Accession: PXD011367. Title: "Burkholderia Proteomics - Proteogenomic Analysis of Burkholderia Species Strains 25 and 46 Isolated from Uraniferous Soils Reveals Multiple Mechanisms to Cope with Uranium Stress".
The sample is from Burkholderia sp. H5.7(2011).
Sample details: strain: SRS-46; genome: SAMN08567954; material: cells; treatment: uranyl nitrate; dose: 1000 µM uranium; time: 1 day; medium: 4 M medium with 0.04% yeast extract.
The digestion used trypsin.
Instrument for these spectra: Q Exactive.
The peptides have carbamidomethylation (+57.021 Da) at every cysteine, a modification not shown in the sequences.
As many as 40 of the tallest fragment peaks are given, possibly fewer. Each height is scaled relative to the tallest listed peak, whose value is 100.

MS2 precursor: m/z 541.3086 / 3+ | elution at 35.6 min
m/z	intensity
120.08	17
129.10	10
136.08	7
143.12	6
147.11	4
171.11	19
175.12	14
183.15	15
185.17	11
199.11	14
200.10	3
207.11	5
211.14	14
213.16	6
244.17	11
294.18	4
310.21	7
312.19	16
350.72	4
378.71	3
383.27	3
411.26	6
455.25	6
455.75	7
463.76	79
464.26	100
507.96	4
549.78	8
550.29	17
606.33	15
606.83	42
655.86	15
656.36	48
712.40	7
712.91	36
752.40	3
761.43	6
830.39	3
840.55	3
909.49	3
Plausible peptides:
  TPLVLGDPEQQLRR, 99%
Molecular formula: C70H120N22O22
Matched intensity: 38%
Cleavages seen: 7 of 13
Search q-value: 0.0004
Observed mass: 1620.904 Da
Residues the ladder does not order: T1-P2, G6-D7, P8-E9, Q10-R13
Fragment annotation: 171.11 a2; 175.12 y1; 199.11 b2; 294.18 b3-H2O; 310.21 internal PLV; 312.19 b3; 350.72 y5 2+; 383.27 a4; 411.26 b4; 455.25 y7-NH3 2+; 455.75 y7-NH3 2+ M+1; 463.76 y7 2+; 549.78 y9 2+; 606.33 y10 2+; 655.86 y11 2+; 712.40 y12 2+; 752.40 internal PEQQLR; 909.49 y7-NH3